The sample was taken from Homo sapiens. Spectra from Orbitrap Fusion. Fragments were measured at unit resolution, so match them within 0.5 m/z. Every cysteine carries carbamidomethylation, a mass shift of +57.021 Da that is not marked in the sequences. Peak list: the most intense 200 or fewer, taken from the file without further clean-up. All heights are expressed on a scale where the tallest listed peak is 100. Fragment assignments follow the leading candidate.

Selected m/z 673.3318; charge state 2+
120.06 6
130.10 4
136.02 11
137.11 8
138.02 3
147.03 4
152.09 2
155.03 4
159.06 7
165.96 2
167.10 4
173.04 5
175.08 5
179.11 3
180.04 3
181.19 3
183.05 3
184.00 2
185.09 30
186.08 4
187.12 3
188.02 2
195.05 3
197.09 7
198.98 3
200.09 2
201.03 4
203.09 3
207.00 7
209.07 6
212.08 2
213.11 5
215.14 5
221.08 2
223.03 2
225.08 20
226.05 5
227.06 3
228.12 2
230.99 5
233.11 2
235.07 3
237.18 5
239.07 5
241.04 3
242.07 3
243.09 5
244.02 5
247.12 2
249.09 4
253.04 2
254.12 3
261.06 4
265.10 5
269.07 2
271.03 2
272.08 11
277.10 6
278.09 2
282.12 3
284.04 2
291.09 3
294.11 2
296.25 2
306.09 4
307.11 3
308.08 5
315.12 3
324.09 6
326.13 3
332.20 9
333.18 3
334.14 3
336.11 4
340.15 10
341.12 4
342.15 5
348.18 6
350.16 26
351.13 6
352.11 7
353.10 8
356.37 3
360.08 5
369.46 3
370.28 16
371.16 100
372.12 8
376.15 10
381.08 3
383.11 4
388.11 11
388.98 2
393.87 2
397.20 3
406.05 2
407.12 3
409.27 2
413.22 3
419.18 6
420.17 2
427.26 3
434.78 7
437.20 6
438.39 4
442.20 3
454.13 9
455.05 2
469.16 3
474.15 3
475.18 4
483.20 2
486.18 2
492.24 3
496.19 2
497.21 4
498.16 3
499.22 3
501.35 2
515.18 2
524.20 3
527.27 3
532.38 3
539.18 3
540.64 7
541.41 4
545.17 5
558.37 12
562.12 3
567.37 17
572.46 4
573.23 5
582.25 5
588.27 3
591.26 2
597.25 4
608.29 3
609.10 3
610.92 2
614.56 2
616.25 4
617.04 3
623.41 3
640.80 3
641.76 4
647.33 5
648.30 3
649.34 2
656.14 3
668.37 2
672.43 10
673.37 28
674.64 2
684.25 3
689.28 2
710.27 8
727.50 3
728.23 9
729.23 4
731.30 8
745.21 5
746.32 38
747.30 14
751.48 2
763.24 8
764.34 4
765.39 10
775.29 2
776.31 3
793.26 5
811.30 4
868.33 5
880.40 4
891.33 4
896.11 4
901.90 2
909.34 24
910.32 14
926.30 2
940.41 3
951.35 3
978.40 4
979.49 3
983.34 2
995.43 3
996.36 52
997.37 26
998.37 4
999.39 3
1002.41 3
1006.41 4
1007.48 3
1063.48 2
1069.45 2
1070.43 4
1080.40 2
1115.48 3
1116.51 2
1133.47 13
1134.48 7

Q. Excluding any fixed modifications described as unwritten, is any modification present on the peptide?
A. Yes. To report: a heavy SILAC label on R10.

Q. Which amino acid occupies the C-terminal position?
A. It is arginine (R).

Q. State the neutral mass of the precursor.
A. That works out to 1344.649 Da: (m/z − 1.00728) × 2.

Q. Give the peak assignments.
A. 371.16 y2 +WR[+10.0083]; 486.18 y3 +D; 746.32 y5 +PY; 909.34 y6 +Y; 996.36 y7 +S; 1133.47 y8 +H; 567.37 y8^2; 213.11 b2 +LV; 350.16 b3 +H; 437.20 b4 +S; 353.10 y2-18; 728.23 y5-18; 978.40 y7-18; 1115.48 y8-18; 558.37 y8-18^2; 332.20 b3-18; 419.18 b4-18; 582.25 b5-18; 185.09 y1 or a2; 136.02 Y immonium; 159.06 W immonium; 351.13 b3+i; 372.12 y2+i; 420.17 b4-18+i; 747.30 y5+i; 910.32 y6+i; 997.37 y7+i; 1134.48 y8+i

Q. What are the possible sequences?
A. LVHSYPYDWR[+10.0083], 99%

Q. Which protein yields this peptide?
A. Isoleucine--tRNA ligase, mitochondrial (IARS2, Q9NSE4), residues 459 to 468.

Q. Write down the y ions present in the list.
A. y2, y3, y5, y6, y7 and y8.